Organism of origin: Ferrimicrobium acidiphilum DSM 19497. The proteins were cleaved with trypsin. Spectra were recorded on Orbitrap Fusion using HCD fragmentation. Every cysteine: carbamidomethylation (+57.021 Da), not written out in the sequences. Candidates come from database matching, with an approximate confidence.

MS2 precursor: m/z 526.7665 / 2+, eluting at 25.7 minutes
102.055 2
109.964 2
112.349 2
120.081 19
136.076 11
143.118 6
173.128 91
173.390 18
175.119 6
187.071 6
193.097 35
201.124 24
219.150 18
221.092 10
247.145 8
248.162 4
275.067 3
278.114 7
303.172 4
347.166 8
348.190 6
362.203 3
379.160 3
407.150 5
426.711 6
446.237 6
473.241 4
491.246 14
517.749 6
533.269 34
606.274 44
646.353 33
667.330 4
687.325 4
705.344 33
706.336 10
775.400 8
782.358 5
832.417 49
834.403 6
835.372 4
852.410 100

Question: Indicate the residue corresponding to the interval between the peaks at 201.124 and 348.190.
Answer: The interval measures 147.066 and matches phenylalanine (F), residue mass 147.068.

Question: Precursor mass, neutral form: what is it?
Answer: (m/z − 1.00728) × 2 = 1051.518 Da.

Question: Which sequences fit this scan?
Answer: SIFVDENTK
Confidence in the match: 99%

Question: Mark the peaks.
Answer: imm E (102.055) | imm F (120.081) | a2 (173.128) | b2 (201.124) | internal FV-CO (219.150) | internal FV (247.145) | y2 (248.162) | b3 (348.190) | y3 (362.203) | y7(2+) (426.711) | y4-H2O (473.241) | y4 (491.246) | y5 (606.274) | y6-H2O (687.325) | y6 (705.344) | y7-H2O (834.403) | y7 (852.410)
Probably mixed in: GYGEISVGDR, 2+, precursor 526.75. Ions: y1 (175.119) | b2 (221.092) | b3 (278.114) | y3 (347.166) | y4 (446.237) | y5 (533.269) | y6 (646.353) | b7 (706.336) | y7 (775.400) | y8 (832.417)